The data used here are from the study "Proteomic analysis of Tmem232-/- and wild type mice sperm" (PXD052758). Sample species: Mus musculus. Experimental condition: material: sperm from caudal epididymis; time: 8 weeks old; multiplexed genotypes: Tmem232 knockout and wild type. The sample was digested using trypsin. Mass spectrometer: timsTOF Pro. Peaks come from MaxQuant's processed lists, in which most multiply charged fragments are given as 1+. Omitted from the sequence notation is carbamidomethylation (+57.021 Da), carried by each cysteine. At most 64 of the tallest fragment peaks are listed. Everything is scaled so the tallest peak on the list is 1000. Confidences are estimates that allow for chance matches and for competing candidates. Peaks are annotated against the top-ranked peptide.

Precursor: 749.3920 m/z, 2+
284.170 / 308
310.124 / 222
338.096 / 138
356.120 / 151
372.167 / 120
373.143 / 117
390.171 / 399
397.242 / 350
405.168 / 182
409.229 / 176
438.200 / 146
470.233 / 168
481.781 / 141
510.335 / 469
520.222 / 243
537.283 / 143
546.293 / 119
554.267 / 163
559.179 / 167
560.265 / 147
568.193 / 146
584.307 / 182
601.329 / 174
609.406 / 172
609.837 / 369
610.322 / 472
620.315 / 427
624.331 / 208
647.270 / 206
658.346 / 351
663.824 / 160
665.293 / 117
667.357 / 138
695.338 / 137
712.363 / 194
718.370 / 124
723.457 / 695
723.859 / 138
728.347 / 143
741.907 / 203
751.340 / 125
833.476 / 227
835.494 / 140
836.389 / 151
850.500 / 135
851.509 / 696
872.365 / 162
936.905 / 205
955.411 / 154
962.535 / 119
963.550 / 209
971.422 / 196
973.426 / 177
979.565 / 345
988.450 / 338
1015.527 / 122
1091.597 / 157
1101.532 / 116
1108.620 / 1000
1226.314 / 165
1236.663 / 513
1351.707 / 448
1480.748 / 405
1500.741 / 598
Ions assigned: y9 at 1108.620, y7 at 851.509, y6 at 723.457, y10 at 1236.663, y10-NH3++ at 610.322, y4 at 510.335, b3 at 390.171, y10-H2O++ at 609.837, y8 at 979.565, b8 at 988.450, y2 at 284.170, b5 at 647.270, b8-NH3 at 971.422, y5 at 609.406, internal QQNV at 470.233, b7-NH3 at 872.365, y9-NH3 at 1091.597, y8-NH3++ at 481.781, y11-NH3++ at 667.357, b3-H2O at 372.167, y9-NH3++ at 546.293, y8-NH3 at 962.535, b9 at 1101.532
Rank 1: FNQEQQNVILHK (firm, 99%)
PTMs: none
Elemental formula: C66H104N20O20
Calculated monoisotopic mass: 1496.7736 Da
Explained intensity: 47%
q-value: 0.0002
Taxon: Mus musculus
Precursor neutral mass: 1496.769 Da